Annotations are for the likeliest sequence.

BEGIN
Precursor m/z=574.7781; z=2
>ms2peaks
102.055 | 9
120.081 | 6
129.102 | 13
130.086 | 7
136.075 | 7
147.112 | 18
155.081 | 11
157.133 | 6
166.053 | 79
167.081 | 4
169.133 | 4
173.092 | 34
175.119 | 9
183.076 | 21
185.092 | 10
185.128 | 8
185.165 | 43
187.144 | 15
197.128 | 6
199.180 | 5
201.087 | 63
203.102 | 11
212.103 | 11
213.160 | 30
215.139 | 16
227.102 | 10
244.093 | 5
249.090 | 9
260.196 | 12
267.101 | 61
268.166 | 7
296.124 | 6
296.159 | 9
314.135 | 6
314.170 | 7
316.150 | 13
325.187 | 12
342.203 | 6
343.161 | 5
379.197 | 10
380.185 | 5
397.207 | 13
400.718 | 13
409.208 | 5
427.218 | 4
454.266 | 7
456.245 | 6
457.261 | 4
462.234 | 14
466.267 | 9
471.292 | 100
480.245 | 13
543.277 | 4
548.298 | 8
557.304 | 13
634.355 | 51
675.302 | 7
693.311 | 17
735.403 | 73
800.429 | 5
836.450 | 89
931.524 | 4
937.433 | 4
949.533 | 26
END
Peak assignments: 166.053 y(1), 267.101 y(2), 380.185 y(3), 693.311 y(6), 213.160 b(2), 342.203 b(3), 456.245 b(4), 203.102 y(2)-CH4SO, 249.090 y(2)-H2O, 675.302 y(6)-H2O, 185.165 a(2), 296.124 int. PES-H2O, 314.135 int. PES, 343.161 int. VEN, 427.218 int. PESL, 102.055 imm(E)
Peptide matches:
  IVENPESLTM[+15.9949] | 99%
Formula: C48H81N11O19S | Calculated monoisotopic mass: 1147.5431 Da | Precursor error: -1.3 ppm | Share of listed intensity explained: 27% | Precursor neutral mass: 1147.542 Da | Order taken from the database: I1-V2, P5-S7

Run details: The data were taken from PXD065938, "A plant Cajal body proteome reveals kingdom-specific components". Sample organism: Nicotiana benthamiana. Sample details: material: leaf nuclear fractions and isolated Cajal bodies; extract: fluorescence-activated sorted nuclei and particles, crosslink reversed; method: label-free, Orbitrap Exploris 480, top20 HCD; pooled peak list. The peptides result from digestion with trypsin. Charge deconvolution was applied to those fragments whose charge was readable.